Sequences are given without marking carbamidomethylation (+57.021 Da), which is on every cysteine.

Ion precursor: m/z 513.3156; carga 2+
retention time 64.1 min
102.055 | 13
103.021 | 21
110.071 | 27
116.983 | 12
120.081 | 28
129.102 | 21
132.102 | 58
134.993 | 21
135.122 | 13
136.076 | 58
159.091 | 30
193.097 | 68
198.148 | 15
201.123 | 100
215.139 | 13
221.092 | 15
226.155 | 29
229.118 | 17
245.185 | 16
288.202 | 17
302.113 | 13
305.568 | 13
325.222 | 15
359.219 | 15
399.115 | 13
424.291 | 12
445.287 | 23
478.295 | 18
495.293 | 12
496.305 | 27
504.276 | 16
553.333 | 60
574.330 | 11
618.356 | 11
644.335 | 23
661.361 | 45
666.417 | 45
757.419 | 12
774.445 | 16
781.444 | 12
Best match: DLPKVVELL
Reliability: probable
Modifications: none; Elemental formula: C48H84N10O14; Calculated mass: 1024.6168 Da; Explained intensity: 35%; Bond coverage: 4 of 8; Taxon: Mus musculus; Measured neutral mass: 1024.617 Da; Residues the ladder does not order: D1-L2, P3-V5, V6-E7
Explained peaks: 102.055 -> E immonium, 132.102 -> y1, 201.123 -> a2, 229.118 -> b2, 245.185 -> y2, 325.222 -> internal-PKV, 424.291 -> internal-PKVV, 553.333 -> b5, 666.417 -> internal-PKVVEL, 781.444 -> b7

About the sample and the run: The analysed material came from Mus musculus. Recorded for this sample: treatment: pulsed SILAC heavy lysine diet. The digesting enzyme was trypsin. Fragmentation was carried out by HCD.